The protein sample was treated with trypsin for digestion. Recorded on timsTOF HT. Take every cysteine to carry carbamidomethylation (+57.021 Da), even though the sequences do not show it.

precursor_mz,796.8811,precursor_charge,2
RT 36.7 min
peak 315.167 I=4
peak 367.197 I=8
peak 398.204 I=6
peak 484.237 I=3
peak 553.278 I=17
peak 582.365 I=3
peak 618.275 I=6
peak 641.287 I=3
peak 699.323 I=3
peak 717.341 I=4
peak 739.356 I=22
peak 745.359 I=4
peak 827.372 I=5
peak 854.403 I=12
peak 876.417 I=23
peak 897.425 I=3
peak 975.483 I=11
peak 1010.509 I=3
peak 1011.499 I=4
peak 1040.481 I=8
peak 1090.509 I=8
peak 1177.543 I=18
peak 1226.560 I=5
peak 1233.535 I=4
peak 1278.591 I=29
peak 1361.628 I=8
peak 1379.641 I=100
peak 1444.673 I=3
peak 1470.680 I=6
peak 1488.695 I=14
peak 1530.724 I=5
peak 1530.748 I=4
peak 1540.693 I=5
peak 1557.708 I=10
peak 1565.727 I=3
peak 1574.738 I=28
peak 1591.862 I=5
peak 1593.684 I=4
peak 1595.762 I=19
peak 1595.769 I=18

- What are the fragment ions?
  315.167 [b3], 367.197 [y3], 398.204 [b4-H2O], 553.278 [y4], 618.275 [b6], 717.341 [b7], 739.356 [y5], 854.403 [b8], 876.417 [y6], 975.483 [y7], 1040.481 [b9], 1090.509 [y8], 1177.543 [y9], 1226.560 [b10], 1278.591 [y10], 1361.628 [y11-H2O], 1379.641 [y11]

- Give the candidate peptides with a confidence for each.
  * NVTTSDVHWWGYK | 99%

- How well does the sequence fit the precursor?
  Against the calculated m/z of 796.8782, the error is +3.6 ppm.

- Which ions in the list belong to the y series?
  y3, y4, y5, y6, y7, y8, y9, y10 and y11.

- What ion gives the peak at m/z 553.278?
  m/z 553.278: y4, the last 4 residues (WGYK), charge 1+.

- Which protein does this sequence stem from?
  YceI family protein (D1631_13640, A0A3M7TJR9), residues 21 to 33; the same sequence is also encoded elsewhere (other genes: 1).